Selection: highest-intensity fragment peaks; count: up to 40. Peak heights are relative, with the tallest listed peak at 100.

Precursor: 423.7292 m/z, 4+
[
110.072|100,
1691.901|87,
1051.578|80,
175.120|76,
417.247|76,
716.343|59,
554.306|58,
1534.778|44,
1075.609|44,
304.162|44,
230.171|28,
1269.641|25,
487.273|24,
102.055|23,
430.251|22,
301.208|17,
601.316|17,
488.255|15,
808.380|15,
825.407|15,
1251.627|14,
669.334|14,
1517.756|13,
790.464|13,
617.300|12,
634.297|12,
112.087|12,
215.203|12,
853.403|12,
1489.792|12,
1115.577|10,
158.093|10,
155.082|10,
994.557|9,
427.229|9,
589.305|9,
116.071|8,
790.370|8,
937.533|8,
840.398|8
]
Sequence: (+229.16)-EEEEREK(+229.16)ER
Match probability: 99%
Competing matches: none close
Elemental formula: C64[13C]8H120N18[15N]2O26
Calculated monoisotopic mass: 1690.8892 Da
Precursor error: -0.9 ppm
Backbone bonds with an ion: 5 of 8
Peak annotations: 102.06 [Imm-E], 112.09 [Imm-R-NH3], 158.09 [y1-NH3], 175.12 [y1], 230.17 [intact tag], 304.16 [y2], 488.26 [b2], 589.31 [a3], 617.30 [b3], 790.46 [y4], 1075.61 [y6], 1691.90 [p]

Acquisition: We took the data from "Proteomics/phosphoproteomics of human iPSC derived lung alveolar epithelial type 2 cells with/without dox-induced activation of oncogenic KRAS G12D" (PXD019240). Organism of origin: Homo sapiens. Conditions of this sample: strain: iPSC line with NKX2-1 GFP and SFTPC tdTomato reporters; material: iPSC-derived alveolar epithelial type 2 cells; genotype: doxycycline-inducible KRAS G12D in AAVS1; extract: whole proteome; tmt mix: doxycycline vs vehicle. The peptides result from digestion with trypsin. The mass spectrometer used for acquisition was Q Exactive HF-X. Multiply charged fragments may be listed at their singly charged m/z, since the data were charge-deconvoluted.